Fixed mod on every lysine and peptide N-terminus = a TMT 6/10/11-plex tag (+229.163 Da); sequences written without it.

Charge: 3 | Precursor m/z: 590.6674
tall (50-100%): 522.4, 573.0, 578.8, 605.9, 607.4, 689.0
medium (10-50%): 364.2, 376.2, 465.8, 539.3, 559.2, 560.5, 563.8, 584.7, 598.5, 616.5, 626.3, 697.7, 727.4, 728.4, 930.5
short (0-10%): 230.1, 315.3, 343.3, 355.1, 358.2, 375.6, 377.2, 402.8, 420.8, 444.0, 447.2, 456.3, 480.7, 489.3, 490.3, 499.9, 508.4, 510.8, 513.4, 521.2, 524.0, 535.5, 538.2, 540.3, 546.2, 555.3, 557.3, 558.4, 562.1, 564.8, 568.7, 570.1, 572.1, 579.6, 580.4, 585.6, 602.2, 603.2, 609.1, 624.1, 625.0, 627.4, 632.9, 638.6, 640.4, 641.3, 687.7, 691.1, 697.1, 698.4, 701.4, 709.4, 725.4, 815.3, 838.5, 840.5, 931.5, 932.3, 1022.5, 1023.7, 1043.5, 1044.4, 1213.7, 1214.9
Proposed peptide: MLVQNDITSYK, probability 99%
Elemental formula: C73[13C]8H134N16[15N]2O23S
Calculated mass: 1768.9799 Da
Precursor mass error: +0.3 ppm
Intensity explained: 63%
Bond coverage: 6 of 10
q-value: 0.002
Organism: Homo sapiens
Measured neutral mass: 1768.980 Da
Residues whose order the peaks leave open: M1-Q4, N5-D6
Peak labels: y(4) 2+ at 364.2, y(1) at 376.2, y(1) isotope at 377.2, b(6) 2+ at 465.8, b(7) 2+ at 522.4, y(2) at 539.3, y(2) isotope at 540.3, b(8)-H2O 2+ at 563.8, b(8) 2+ at 573.0, prec-H2O 3+ at 584.7, b(9)-H2O 2+ at 607.4, b(9) 2+ at 616.5, y(3) at 626.3, y(3) isotope at 627.4, b(10)-H2O 2+ at 689.0, b(10) 2+ at 697.7, b(4) at 701.4, y(4)-H2O at 709.4, y(4) at 727.4, y(4) isotope at 728.4, b(6) at 930.5, b(6) isotope at 931.5, b(7) at 1043.5, b(7) isotope at 1044.4

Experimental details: Organism: Homo sapiens. Digested with trypsin. Instrument and fragmentation method: LTQ Orbitrap, CID. Expect fragment mass errors of up to 0.5 m/z.